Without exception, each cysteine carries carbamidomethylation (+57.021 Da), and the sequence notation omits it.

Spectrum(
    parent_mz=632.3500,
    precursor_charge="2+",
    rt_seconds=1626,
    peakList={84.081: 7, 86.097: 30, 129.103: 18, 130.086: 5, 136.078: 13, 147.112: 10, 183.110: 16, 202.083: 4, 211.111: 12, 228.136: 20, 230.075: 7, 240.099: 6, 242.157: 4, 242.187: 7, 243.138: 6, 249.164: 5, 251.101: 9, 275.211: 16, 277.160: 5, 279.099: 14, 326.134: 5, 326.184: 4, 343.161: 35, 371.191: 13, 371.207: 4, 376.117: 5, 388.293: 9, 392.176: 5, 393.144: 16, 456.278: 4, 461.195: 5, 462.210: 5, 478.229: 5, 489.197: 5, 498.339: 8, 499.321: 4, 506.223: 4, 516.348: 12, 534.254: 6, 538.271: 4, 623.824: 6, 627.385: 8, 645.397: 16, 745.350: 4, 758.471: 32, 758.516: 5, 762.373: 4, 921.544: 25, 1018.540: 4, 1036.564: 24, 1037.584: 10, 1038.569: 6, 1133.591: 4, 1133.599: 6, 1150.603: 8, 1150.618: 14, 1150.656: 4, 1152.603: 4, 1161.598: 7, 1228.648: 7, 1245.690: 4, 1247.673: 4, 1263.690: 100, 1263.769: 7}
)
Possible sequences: {"LNDYLEQLKK": "99%"}
Molecular formula: C57H94N14O18 | Theoretical neutral mass: 1262.6871 Da | Precursor error: -1.3 ppm | Intensity explained: 73% | Cleavages seen: 9 of 9 | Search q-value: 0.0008 | Observed mass: 1262.685 Da | Order taken from the database: none
Peak annotations:
mz,ion
84.08,Imm-K-NH3
86.10,Imm-L/I
129.10,y1-H2O
130.09,y1-NH3
136.08,Imm-Y
147.11,y1
202.08,int. ND-CO
211.11,b2-NH3
228.14,b2
230.08,int. ND
242.19,int. LK
251.10,int. DY-CO
275.21,y2
279.10,int. DY
326.13,b3-NH3
343.16,b3
371.19,int. LEQ
388.29,y3
478.23,a4
489.20,b4-NH3
498.34,y4-H2O
499.32,y4-NH3
506.22,b4
516.35,y4
534.25,int. YLEQ
627.39,y5-H2O
645.40,y5
758.47,y6
921.54,y7
1018.54,y8-H2O
1036.56,y8
1133.59,y9-NH3
1150.60,y9
1263.69,p

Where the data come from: The sample was taken from Schistosoma haematobium. Proteins were subjected to digestion with trypsin. Mass spectrometer used: TripleTOF 5600.